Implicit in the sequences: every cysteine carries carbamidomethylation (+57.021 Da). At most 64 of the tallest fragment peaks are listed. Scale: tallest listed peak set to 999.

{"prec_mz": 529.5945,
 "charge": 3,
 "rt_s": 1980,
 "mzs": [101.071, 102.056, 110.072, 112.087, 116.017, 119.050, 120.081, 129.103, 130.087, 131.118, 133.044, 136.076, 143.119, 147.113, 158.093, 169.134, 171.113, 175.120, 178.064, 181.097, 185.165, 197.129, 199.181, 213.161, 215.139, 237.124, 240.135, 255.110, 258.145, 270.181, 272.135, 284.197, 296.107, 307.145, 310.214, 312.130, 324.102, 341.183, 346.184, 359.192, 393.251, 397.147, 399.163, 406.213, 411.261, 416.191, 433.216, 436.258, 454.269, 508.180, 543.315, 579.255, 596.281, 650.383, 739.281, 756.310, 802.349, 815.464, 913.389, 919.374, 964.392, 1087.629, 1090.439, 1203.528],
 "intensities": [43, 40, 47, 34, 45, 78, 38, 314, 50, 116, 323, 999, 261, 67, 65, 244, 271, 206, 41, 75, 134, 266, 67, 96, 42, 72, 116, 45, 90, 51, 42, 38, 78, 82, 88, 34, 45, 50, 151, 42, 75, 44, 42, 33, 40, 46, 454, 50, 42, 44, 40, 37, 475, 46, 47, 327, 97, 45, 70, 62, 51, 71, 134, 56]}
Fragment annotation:
y1 175.12
y3 346.18
y4 433.22
y5 596.28
y6 756.31
y7 919.37
b2 258.15
b4 454.27
y1-NH3 158.09
y2-NH3 272.14
y4-NH3 416.19
y5-NH3 579.26
y6-NH3 739.28
b2-H2O 240.14
b4-H2O 436.26
b6-H2O 650.38
a1 102.06
PV-CO internal 169.13
VL-CO internal 185.17
PV internal 197.13
VL internal 213.16
LT internal 215.14
YC-CO internal 296.11
PVL internal 310.21
YC internal 324.10
PVLT internal 411.26
Imm-R-NH3 112.09
Imm-C(cam) 133.04
Imm-Y 136.08
Assignment: EKPVLTYCYSGNR (prob. 99%)
Modifications: only the fixed ones | Formula: C69H107N19O22S | Explained intensity: 63% | Bond coverage: 8 of 12 | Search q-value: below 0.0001 | Protein: Rhodanese domain-containing protein (HMPREF9195_00704, A0AA87TFB9) | Residues the ladder does not order: E1-K2, P3-V4, L5-T6, G11-N12
Likely also present: VAVLLCQGSHDVCK (3+, m/z 529.27): y1 147.11, b2 171.11, b3 270.18, y2 307.15, y3 406.21, y7 802.35, y9 1090.44, y10 1203.53

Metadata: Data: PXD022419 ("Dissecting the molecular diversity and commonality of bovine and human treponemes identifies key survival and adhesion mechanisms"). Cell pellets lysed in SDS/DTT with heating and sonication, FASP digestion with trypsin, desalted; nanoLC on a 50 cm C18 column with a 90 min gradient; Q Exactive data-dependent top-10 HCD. Conditions of this sample: material: cell pellet. The proteins were cleaved with trypsin. The instrument used was Q Exactive.